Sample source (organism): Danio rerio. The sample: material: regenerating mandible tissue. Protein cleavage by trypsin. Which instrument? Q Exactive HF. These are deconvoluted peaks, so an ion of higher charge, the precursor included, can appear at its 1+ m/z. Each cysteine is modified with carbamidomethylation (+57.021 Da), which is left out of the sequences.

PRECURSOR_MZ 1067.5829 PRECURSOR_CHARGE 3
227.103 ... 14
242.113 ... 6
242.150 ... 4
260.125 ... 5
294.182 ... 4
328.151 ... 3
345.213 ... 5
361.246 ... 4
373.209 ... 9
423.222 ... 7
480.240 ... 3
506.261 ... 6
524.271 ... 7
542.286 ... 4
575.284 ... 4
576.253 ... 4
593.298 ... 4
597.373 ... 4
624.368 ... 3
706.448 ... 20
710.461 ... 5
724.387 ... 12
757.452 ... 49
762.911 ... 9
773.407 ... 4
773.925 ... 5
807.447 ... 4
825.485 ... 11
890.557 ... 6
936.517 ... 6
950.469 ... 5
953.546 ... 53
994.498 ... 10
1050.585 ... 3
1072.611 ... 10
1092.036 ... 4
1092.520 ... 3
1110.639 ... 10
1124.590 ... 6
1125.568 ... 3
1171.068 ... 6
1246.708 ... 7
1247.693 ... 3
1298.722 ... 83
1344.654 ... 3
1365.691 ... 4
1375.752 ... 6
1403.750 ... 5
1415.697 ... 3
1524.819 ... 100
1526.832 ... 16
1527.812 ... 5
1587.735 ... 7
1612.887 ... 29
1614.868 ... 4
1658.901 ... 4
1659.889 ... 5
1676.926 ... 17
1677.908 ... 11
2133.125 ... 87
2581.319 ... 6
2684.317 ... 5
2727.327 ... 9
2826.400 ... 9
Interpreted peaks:
* 227.10 = int(PE)
* 242.15 = int(LQ)
* 294.18 = int(PPV)
* 328.15 = int(PET)
* 361.25 = y3
* 423.22 = int(PPVE)
* 524.27 = int(PPVET)
* 542.29 = int(PETTI)
* 597.37 = b5
* 710.46 = b6
* 757.45 = y7
* 762.91 = y14++
* 773.41 = b14-H2O++
* 773.93 = b14-NH3++
* 825.49 = b7
* 936.52 = b8-NH3
* 953.55 = b8
* 1050.59 = b9
* 1072.61 = y10
* 1124.59 = y21++
* 1246.71 = b11
* 1298.72 = y12
* 1375.75 = b12
* 1524.82 = y14
* 1527.81 = b28++
* 1658.90 = b15-H2O
* 1659.89 = b15-NH3
* 1676.93 = b15
* 2133.13 = y20-H2O
Call: KLQQVLDQPPVETSLPEPETTIPEAVTIK
Confidence in the match: 0.90
Could also be: none close
Modified residues: none
Chemical formula: C143H238N34O48
Calculated monoisotopic mass: 3199.7228 Da
Intensity explained: 68%
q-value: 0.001
From protein: Thymopoietin b (tmpob, Q503J3)
Species: Danio rerio
Observed mass: 3199.727 Da